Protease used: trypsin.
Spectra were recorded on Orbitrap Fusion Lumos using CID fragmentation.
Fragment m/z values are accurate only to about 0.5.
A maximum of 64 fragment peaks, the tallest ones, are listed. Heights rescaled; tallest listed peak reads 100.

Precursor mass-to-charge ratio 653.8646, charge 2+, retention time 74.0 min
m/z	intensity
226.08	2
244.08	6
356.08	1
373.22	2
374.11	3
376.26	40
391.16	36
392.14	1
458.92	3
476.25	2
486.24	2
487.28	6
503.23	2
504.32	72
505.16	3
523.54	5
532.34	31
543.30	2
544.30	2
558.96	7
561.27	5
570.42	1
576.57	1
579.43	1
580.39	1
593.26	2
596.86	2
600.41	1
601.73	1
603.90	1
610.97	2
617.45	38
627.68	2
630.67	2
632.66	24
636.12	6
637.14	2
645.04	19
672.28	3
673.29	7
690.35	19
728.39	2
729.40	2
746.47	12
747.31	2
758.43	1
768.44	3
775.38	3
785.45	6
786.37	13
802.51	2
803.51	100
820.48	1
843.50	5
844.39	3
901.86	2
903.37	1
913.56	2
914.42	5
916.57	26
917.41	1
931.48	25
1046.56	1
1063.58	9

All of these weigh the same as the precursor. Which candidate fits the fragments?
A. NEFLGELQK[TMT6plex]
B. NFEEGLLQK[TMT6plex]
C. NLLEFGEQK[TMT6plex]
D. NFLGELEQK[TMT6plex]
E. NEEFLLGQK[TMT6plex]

A, sequence NEFLGELQK[TMT6plex]. Series b and y, matched ions: 16 for A, 11 for B, 7 for C, 9 for D and 11 for E.

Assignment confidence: confident, 99%
Assignments: 376.26 y_1; 504.32 y_2; 617.45 y_3; 746.47 y_4; 803.51 y_5; 916.57 y_6; 458.92 y_6 2+; 1063.58 y_7; 532.34 y_7 2+; 596.86 y_8 2+; 244.08 b_2; 391.16 b_3; 561.27 b_5; 690.35 b_6; 931.48 b_8; 728.39 y_4-H2O; 373.22 b_3-H2O; 374.11 b_3-NH3; 544.30 b_5-NH3; 672.28 b_6-H2O; 673.29 b_6-NH3; 786.37 b_7-NH3; 914.42 b_8-NH3; 476.25 a_4; 775.38 a_7; 645.04 parent-H2O 2+; 392.14 b_3 M+1; 505.16 y_2 M+1; 747.31 y_4 M+1; 917.41 y_6 M+1